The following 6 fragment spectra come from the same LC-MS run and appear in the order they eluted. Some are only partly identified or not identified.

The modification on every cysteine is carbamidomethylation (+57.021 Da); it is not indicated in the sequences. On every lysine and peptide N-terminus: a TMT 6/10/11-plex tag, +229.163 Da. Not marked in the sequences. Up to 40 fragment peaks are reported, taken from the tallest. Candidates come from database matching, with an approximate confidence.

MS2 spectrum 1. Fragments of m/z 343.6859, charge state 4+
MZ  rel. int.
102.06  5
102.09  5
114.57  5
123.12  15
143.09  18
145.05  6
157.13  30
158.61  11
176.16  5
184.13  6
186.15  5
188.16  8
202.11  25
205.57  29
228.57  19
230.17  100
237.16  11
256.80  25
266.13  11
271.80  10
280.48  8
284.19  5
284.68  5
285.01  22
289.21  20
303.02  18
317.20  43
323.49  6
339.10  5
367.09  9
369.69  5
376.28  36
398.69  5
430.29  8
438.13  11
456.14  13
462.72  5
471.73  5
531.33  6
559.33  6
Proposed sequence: SLEAQAEK + a calcium ion in place of two protons (+37.947 Da) (site open) (good)
Observed mass: 1370.714 Da
Peak annotations: 102.06 immonium E, 230.17 tag ion, 289.21 a1, 317.20 b1, 367.09 QAE(ca) internal, 376.28 y1, 398.69 y5-NH3^2, 430.29 b2, 438.13 AQAE(ca) internal, 462.72 y6-H2O^2, 471.73 y6^2, 531.33 a3, 559.33 b3

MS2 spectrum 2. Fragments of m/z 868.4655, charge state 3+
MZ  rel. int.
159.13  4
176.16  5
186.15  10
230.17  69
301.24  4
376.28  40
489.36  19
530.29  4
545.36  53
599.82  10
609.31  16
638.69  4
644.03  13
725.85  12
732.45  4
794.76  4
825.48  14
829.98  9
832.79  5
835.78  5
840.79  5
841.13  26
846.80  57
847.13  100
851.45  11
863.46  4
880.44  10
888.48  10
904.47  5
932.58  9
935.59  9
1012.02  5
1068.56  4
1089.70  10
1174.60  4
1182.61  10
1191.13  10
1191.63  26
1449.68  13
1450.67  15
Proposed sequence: TYDRDNSGM(ox)IDKNELK via the M+1 peak (good)
Theoretical neutral mass: 2601.3677 Da | Observed mass: 2602.375 Da (M+1 peak)
Peak annotations: 230.17 tag ion, 376.28 y1, 489.36 y2, 545.36 y5^2, 609.31 b3, 732.45 y4, 846.80 precursor-CH4SO^3, 847.13 precursor-CH4SO^3 M+1, 880.44 b5, 1089.70 y5, 1449.68 b11-CH4SO

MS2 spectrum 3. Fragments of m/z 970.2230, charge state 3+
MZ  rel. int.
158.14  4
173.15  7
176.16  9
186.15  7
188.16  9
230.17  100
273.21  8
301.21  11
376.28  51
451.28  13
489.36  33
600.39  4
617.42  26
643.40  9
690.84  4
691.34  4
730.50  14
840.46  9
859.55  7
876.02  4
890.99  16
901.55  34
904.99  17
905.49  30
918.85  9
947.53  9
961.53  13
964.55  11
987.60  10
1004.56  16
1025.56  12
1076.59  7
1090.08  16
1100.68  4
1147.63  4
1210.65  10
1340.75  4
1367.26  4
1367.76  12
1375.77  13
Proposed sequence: AQKDEEKM(diox)EIQEIQLK (good)
Theoretical neutral mass: 2907.6398 Da | Observed mass: 2907.647 Da
Peak annotations: 230.17 tag ion, 273.21 a1, 301.21 b1, 376.28 y1, 451.28 b4^2, 489.36 y2, 600.39 y3-NH3, 617.42 y3, 730.50 y4, 840.46 b8^2, 859.55 y5, 901.55 b4, 904.99 b9^2, 905.49 b9^2 M+1, 961.53 b10^2, 964.55 precursor-NH3^3, 987.60 y6, 1004.56 y12^2, 1025.56 b11^2, 1090.08 b12^2, 1100.68 y7, 1210.65 b14^2

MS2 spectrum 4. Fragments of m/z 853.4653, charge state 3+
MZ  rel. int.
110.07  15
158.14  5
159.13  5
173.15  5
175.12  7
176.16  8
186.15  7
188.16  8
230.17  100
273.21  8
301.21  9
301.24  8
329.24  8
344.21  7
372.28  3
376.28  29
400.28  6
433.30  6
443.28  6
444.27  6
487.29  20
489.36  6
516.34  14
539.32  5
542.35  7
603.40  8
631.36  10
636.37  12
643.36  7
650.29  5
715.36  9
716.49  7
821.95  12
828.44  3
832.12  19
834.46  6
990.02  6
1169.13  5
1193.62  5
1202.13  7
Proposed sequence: NQENISSVLYKEN(deam)M(ox)GK (fair)
Observed mass: 2557.374 Da
Peak annotations: 230.17 tag ion, 344.21 b1, 376.28 y1, 433.30 y2, 516.34 y3-CH4SO, 631.36 y4-CH4SO, 715.36 b4, 828.44 b5, 832.12 precursor-CH4SO^3, 990.02 b13^2

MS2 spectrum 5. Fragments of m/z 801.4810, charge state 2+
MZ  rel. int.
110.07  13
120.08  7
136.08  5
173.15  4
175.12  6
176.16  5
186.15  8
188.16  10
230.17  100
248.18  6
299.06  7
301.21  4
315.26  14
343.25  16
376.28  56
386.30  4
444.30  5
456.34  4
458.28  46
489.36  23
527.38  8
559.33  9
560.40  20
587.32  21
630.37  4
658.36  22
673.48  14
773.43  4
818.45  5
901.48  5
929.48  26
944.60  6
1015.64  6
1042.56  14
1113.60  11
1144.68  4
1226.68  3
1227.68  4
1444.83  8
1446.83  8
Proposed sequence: LDEAE(me)QLALK (tentative); else LDEAE(me)QIALK (tentative)
I/L variants: identical fragment masses.
Observed mass: 1600.947 Da
Peak annotations, assuming the first: 230.17 tag ion, 315.26 a1, 343.25 b1, 376.28 y1, 458.28 b2, 489.36 y2, 559.33 a3, 560.40 y3, 587.32 b3, 630.37 a4, 658.36 b4, 673.48 y4, 901.48 a6, 929.48 b6, 944.60 y6, 1015.64 y7, 1042.56 b7, 1113.60 b8, 1144.68 y8, 1226.68 b9, 1227.68 b9 M+1

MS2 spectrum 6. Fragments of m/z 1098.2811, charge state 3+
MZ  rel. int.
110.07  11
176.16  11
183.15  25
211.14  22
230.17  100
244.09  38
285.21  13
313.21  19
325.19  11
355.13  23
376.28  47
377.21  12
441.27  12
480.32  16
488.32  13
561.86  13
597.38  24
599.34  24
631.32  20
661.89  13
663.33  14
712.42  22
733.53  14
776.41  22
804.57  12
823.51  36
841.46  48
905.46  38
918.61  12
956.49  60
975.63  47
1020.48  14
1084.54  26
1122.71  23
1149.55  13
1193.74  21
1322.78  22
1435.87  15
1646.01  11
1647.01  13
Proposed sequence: M(ox)QGTLEDQIISANPLLEAFGNAKTVR via the M+2 peak (tentative)
Observed mass: 3291.821 Da (M+2 peak)
Peak annotations: 230.17 tag ion, 377.21 b1, 441.27 b2-CH4SO, 599.34 b4-CH4SO, 663.33 b4, 712.42 b5-CH4SO, 776.41 b5, 841.46 b6-CH4SO, 905.46 b6, 956.49 b7-CH4SO, 1020.48 b7, 1084.54 b8-CH4SO

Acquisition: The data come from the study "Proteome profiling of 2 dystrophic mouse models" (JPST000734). The sample analysed here came from Mus musculus. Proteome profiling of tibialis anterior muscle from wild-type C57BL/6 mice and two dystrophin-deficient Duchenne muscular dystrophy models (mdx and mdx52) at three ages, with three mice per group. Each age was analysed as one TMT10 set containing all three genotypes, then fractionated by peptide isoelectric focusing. The sample: strain: C57BL/6 background; material: tibialis anterior muscle; health: mixed: healthy and Duchenne muscular dystrophy models; time: 16 weeks of age; multiplexed genotypes: wild type, mdx, mdx52 (3 mice each); fraction: IEF fraction 61. The peptides result from digestion with trypsin. How were the spectra acquired? On Q Exactive, using HCD.